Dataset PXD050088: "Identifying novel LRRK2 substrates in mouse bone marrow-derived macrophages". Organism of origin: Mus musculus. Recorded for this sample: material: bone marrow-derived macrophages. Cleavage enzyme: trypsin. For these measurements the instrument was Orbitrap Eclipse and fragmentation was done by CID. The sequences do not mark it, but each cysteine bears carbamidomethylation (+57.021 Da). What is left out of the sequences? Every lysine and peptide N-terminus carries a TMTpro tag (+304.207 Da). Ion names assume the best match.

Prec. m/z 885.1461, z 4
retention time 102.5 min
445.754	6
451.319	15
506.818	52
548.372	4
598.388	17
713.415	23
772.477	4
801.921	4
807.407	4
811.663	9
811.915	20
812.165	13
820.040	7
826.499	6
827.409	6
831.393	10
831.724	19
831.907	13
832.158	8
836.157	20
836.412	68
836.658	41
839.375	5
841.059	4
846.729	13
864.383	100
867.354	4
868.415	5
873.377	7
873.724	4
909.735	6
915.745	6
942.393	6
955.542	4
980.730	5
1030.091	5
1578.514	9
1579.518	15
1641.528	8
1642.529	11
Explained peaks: 451.319 = y1 | 598.388 = y2 | 713.415 = y3 | 826.499 = y4 | 955.542 = y5 | 445.754 = b5^2 | 942.393 = b20^3 | 980.730 = b21^3
Possible peptides:
- RNTVDLVTTCHIHS(+79.97)S(+79.97)S(+79.97)DDEIDFK - 30%
- RNTVDLVTT(+79.97)CHIHS(+79.97)S(+79.97)SDDEIDFK - 10%
- RNTVDLVTT(+79.97)CHIHS(+79.97)SS(+79.97)DDEIDFK - 10%
- RNTVDLVT(+79.97)TCHIHS(+79.97)S(+79.97)SDDEIDFK - 5%
- other - 45%